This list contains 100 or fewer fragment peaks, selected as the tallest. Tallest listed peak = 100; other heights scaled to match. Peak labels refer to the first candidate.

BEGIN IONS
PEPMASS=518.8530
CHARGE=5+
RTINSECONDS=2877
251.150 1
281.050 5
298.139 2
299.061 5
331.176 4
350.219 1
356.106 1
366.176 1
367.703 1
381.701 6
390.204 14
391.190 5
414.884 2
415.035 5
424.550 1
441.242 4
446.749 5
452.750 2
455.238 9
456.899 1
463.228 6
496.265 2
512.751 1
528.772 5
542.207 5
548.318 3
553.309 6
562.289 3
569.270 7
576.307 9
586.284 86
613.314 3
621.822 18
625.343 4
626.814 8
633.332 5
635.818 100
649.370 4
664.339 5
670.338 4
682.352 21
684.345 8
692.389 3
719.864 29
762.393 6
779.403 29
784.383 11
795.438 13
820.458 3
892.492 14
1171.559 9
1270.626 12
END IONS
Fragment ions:
ion	m/z
y5+	553.309
y6+	682.352
y7+	779.403
y7++	390.204
b5+	625.343
b6+	762.393
b6++	381.701
b7++	455.238
b8++	528.772
b9+	1171.559
b9++	586.284
b9+++	391.190
b10+	1270.626
b10++	635.818
b11++	684.345
b12++	719.864
b13++	784.383
y6-H2O+	664.339
b10-H2O++	626.814
int HL	251.150
int PAE	298.139
int VHL	350.219
int EVH	366.176
int PEVH	463.228
int PAEED	542.207
int PEVHLG	633.332
Candidate: RKPQDHFFDVPAEEDPEVHLGQ
How sure: confident, 99%
Competing matches: none in contention
PTMs: none; Molecular formula: C115H168N32O37; Mass error: +1.5 ppm; Intensity explained: 76%; Cleavages seen: 12 of 21; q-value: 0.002; Precursor neutral mass: 2589.229 Da; Peptide ends: one end was not made by the enzyme

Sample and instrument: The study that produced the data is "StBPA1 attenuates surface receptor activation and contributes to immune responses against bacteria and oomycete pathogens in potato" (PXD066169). This one is from Solanum tuberosum. Conditions of this sample: material: recombinant protein (GST-StBPA) in vitro kinase reaction; treatment: MBP-StBAK1 kinase domain. Cleaved with trypsin. The mass spectrometer was Q Exactive.